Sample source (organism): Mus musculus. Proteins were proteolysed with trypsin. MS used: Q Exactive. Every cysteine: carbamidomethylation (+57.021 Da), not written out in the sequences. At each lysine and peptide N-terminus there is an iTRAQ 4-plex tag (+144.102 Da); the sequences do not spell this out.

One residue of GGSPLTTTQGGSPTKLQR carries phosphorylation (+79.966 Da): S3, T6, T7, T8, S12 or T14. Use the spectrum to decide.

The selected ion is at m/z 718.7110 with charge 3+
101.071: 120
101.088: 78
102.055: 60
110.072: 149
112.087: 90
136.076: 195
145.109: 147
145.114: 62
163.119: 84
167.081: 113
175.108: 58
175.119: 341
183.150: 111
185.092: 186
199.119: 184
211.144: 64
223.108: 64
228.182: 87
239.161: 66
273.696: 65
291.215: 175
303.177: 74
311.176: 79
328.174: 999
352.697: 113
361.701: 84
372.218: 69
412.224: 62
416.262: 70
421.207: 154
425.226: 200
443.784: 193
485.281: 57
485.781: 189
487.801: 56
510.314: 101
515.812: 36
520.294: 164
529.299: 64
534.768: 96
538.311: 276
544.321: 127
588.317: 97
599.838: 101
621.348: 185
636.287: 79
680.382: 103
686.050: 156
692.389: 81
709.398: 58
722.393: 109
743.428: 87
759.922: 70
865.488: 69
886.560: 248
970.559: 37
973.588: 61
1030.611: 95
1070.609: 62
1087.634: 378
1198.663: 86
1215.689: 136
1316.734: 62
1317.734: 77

On the basis of b5 at 636.287 and y13 2+ at 759.922, the site that fits is S3, not T6. The fragment evidence, b5 at 636.287, y12 2+ at 709.398 and y13 2+ at 759.922, agrees with S3 but not with T7. The evidence from b5 at 636.287, y13 2+ at 759.922 and y11 at 1316.734 fits S3 and not T8. S3 carries the modification: GGS[+79.9663]PLTTTQGGSPTKLQR.

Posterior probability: 99%
Peaks accounted for: 328.174 b3-H3PO4 | 1087.634 y9 | 175.119 y1 | 538.311 b5-H3PO4 | 886.560 y6 | 425.226 b4-H3PO4 | 443.784 y6 2+ | 185.092 int SP | 686.050 prec-H3PO4 3+ | 145.109 intact tag | 1215.689 y10 | 544.321 y9 2+ | 101.071 imm Q | 167.081 int SP-H2O | 183.150 int PL-CO | 599.838 y10-NH3 2+ | 1030.611 y8 | 112.087 imm R-NH3 | 1198.663 y10-NH3 | 636.287 b5 | 1317.734 y11 iso1 | 303.177 y2 | 759.922 y13 2+ | 416.262 y3 | 211.144 int PL | 1316.734 y11 | 1070.609 y9-NH3 | 973.588 y7 | 709.398 y12 2+ | 515.812 y8 2+